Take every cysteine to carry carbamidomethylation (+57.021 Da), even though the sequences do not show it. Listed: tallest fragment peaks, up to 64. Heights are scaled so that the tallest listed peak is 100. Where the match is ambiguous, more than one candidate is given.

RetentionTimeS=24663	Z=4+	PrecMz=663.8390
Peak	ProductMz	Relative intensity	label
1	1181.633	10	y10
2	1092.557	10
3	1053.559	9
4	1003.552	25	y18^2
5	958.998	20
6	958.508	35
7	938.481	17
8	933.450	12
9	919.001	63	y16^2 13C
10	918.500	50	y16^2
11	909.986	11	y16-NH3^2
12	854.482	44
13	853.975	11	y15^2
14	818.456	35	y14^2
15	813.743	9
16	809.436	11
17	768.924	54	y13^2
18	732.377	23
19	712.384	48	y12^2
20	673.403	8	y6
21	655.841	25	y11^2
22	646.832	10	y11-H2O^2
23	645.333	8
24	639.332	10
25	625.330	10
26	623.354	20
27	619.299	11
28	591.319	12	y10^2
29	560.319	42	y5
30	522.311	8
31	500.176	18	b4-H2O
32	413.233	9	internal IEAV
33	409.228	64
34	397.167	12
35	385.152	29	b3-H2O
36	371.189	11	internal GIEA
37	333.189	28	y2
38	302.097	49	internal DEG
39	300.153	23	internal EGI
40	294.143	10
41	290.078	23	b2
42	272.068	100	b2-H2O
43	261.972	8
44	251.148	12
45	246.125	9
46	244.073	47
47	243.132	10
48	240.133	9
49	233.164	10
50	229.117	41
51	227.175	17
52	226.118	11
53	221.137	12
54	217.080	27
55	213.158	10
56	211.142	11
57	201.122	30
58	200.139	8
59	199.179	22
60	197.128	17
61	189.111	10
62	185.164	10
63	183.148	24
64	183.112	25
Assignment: ECLDEGIEAVILEKENHIGGLWK
Match confidence: 0.99
Other possibilities: n/a
Mods: only the fixed ones
Formula: C117H186N30O38S
Monoisotopic mass: 2651.3265 Da
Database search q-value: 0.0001
Protein match: Flavin-containing monooxygenase (TRIADDRAFT_50681, B3S5B7)
Residues: 18-40
Observed mass: 2651.327 Da

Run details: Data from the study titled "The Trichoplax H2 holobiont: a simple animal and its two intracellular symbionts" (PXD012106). Material from Trichoplax sp. H2 was analysed. Enzymatic digestion was performed using trypsin. MS/MS on Q Exactive, fragmentation by HCD.